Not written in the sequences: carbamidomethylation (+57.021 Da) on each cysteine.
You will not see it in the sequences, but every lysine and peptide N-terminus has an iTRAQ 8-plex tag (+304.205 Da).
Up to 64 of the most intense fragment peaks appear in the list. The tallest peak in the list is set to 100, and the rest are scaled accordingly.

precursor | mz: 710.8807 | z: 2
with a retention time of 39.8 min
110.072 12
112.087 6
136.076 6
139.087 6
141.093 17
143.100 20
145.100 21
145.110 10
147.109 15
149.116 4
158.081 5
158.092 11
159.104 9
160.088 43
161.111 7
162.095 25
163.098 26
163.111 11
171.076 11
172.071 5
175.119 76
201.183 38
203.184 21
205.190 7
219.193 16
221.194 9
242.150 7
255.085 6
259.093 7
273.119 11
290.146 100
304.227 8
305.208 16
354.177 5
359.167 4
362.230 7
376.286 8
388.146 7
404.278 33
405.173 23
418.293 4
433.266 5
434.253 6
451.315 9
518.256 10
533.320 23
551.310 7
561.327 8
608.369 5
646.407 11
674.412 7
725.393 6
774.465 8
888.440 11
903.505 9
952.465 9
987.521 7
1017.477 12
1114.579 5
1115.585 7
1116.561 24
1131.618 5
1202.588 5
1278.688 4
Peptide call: VELQELN(deam)DR
Estimated probability: 0.99
Could also be: n/a
Chemical formula: C53[13C]7H101N16[15N]O22
Calculated mass: 1419.7512 Da
Cleavages seen: 8 of 8
Order not fixed by the main ion series: none
Assignments: 112.09 -> Imm-R-NH3, 158.09 -> y1-NH3, 175.12 -> y1, 242.15 -> LQ internal, 273.12 -> y2-NH3, 290.15 -> y2, 376.29 -> a1, 388.15 -> y3-NH3, 404.28 -> b1, 405.17 -> y3, 518.26 -> y4, 533.32 -> b2, 646.41 -> b3, 774.47 -> b4, 888.44 -> y7, 903.51 -> b5, 1017.48 -> y8, 1131.62 -> b7

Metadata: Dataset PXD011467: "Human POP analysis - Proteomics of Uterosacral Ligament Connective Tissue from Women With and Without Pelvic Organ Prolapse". Species: Homo sapiens. The sample: material: uterosacral ligament connective tissue. The digesting enzyme was trypsin. What were the spectra measured on? Q Exactive.